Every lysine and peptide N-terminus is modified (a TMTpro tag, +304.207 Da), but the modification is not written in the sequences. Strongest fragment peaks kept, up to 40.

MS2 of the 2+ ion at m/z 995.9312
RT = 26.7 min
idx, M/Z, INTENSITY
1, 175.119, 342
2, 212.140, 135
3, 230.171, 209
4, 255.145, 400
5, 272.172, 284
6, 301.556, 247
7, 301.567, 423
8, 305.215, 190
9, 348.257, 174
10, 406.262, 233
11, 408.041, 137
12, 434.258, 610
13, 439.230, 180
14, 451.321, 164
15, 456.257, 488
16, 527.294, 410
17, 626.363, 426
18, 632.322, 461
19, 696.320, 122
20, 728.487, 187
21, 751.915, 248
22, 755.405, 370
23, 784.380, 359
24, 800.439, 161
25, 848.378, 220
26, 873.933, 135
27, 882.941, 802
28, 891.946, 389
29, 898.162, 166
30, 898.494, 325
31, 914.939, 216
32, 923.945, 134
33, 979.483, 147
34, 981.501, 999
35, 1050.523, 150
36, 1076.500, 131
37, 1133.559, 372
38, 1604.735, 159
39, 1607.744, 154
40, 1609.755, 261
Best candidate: EM[Oxidation]DM[Oxidation]S[Phospho]PEEVAPSPR
How sure: confident, 99%
PTMs: oxidation on M2, oxidation on M4 and phosphorylation on S5 | Molecular formula: C72[13C]7H129N18[15N]2O33PS2 | Calculated monoisotopic mass: 1989.8386 Da | Intensity explained: 48% | Protein: E3 ubiquitin-protein ligase TRIM32 (Trim32, Q8CH72) | Position in protein: 326-339 | Organism: Mus musculus | Precursor neutral mass: 1989.848 Da
What each peak is: 175.119 -> y1, 255.145 -> y2-NH3, 272.172 -> y2, 305.215 -> whole tag, 406.262 -> a1, 434.258 -> b1, 439.230 -> y4-NH3, 456.257 -> y4, 527.294 -> y5, 626.363 -> y6, 632.322 -> b3-CH4SO, 696.320 -> b3, 755.405 -> y7, 981.501 -> y9, 1050.523 -> y10-H3PO4

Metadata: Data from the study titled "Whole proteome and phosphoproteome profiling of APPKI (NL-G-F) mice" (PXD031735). Organism of origin: Mus musculus. Proteolysis: trypsin. MS/MS on Q Exactive HF, fragmentation by HCD.